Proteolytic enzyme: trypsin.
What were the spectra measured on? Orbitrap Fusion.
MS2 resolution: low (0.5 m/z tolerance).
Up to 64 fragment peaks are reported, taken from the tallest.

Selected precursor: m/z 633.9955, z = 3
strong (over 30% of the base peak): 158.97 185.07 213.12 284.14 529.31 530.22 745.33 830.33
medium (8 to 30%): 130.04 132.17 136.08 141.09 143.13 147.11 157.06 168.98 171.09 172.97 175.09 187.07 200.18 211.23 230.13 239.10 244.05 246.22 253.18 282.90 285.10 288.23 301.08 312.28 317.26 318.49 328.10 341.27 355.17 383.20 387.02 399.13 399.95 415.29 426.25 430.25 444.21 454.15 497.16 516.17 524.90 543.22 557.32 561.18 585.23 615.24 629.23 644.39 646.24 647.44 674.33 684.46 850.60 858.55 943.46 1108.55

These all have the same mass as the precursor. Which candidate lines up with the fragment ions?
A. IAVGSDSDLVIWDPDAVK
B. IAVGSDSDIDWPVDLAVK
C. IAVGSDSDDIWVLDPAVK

A

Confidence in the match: 99%
Fragment ions:
130.04,y1-NH3
147.11,y1
157.06,a2
158.97,imm(W)
185.07,b2
246.22,y2
284.14,b3
317.26,y3
341.27,b4
529.31,y5
530.22,y5 M+1
543.22,b6
644.39,y6
745.33,b8
830.33,y7
858.55,y16(2+) or b9
943.46,y8